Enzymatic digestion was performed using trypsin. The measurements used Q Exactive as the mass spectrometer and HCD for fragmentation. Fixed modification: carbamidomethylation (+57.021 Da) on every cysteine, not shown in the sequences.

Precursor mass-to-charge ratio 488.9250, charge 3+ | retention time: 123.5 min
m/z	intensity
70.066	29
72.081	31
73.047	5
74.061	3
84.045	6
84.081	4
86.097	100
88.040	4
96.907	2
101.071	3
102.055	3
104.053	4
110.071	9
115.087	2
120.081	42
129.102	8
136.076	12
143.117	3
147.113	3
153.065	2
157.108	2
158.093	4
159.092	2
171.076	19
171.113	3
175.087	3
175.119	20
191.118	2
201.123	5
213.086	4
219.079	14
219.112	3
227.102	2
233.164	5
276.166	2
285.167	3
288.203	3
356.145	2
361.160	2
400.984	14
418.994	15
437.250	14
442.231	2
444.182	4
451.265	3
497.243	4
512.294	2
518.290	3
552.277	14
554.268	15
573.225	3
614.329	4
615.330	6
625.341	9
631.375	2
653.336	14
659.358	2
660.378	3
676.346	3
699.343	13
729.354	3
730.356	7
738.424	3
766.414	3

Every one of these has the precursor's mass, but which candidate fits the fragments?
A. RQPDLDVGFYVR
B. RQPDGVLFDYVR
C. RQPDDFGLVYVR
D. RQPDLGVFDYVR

B; RQPDGVLFDYVR.

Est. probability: 99%
Fragment matches: 175.119: y1, 437.250: y3, 552.277: y4, 699.343: y5, 285.167: b2, 497.243: b4, 554.268: b5, 653.336: b6, 766.414: b7, 157.108: y1-H2O, 158.093: y1-NH3, 625.341: a6, 738.424: a7, 213.086: int PD, 70.066: imm. P, 72.081: imm. V, 84.045: imm. Q-NH3, 86.097: imm. L/I, 88.040: imm. D, 101.071: imm. Q, 120.081: imm. F, 136.076: imm. Y